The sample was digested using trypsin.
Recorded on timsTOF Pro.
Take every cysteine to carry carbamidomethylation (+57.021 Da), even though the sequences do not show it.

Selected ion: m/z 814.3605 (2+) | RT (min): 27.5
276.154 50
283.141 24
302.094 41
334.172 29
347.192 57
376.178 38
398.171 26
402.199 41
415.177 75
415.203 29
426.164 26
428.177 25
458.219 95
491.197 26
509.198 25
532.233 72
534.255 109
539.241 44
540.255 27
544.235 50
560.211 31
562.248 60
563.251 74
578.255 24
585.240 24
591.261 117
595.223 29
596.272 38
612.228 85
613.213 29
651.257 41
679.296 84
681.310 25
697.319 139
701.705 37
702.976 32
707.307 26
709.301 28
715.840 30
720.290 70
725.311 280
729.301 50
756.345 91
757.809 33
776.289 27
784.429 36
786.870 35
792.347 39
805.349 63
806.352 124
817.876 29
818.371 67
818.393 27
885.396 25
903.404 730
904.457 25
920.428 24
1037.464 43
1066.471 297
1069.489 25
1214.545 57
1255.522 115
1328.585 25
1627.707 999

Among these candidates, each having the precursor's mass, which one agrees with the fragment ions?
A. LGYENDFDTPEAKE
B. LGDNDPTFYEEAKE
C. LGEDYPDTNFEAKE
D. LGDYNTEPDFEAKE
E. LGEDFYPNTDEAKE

Answer E: LGEDFYPNTDEAKE. b and y ions matched to peaks: 5 for A, 4 for B, 7 for C, 5 for D and 12 for E.

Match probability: 99%
Annotation:
1627.707,p+
903.404,y8+
1066.471,y9+
725.311,b6+
697.319,a6+
806.352,y7+
591.261,y5+
534.255,a5+
458.219,y4-H2O+
415.177,b4+
720.290,y12-H2O++
805.349,p-H2O++
562.248,b5+
347.192,y3+
276.154,y2+
544.235,b5-H2O+
729.301,y12++
1037.464,b9+
757.809,y13++
426.164,internal DFY
707.307,b6-H2O+
428.177,internal PNTD
885.396,y8-H2O+